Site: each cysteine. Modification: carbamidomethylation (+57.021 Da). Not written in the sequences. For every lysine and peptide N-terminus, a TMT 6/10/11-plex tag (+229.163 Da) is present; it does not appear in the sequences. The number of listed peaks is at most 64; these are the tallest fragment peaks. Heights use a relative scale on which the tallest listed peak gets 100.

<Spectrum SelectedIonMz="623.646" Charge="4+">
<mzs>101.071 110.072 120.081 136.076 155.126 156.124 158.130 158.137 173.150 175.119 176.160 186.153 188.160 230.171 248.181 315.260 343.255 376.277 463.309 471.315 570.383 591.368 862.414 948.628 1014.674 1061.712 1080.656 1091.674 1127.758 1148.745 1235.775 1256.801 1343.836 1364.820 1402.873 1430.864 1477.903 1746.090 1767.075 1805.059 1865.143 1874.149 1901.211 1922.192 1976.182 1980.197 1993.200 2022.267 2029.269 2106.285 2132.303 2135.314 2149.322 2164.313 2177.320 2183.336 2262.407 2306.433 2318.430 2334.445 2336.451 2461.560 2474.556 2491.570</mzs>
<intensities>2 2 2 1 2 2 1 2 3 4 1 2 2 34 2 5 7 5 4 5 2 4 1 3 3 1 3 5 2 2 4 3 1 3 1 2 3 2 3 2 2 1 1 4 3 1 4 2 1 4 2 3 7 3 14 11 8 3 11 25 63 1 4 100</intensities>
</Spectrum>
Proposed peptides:
#1 IQVSKLESSLKQSK [0.99]
PTMs: only the fixed ones
Elemental formula: C100[13C]16H203N23[15N]4O31
Calculated mass: 2490.5556 Da
Share of listed intensity explained: 50%
Bond coverage: 12 of 13
Protein's organism: Homo sapiens
Peak labels:
101.071: imm. Q
230.171: tag ion
315.260: a1
343.255: b1
376.277: y1
463.309: y2
471.315: b2
570.383: b3
591.368: y3
948.628: y4
1014.674: b5
1061.712: y5
1127.758: b6
1148.745: y6
1235.775: y7
1256.801: b7
1343.836: b8
1364.820: y8
1402.873: a9
1430.864: b9
1477.903: y9
1901.211: b11
1922.192: y11
2029.269: b12
2132.303: y13-17
2149.322: y13
2491.570: parent

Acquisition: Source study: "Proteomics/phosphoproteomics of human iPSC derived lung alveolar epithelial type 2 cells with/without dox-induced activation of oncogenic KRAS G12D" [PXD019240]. The biological material was derived from Homo sapiens. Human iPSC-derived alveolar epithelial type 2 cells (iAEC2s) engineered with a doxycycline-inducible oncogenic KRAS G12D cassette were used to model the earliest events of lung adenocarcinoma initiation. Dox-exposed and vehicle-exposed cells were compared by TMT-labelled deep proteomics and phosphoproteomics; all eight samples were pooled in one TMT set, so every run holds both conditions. Experimental condition: strain: iPSC line with NKX2-1 GFP and SFTPC tdTomato reporters; material: iPSC-derived alveolar epithelial type 2 cells; genotype: doxycycline-inducible KRAS G12D in AAVS1; extract: whole proteome; tmt mix: doxycycline vs vehicle. The digest was prepared with trypsin. Instrument used: Q Exactive HF-X. Processing: isotope clusters collapsed and converted to charge 1; other peaks left as measured.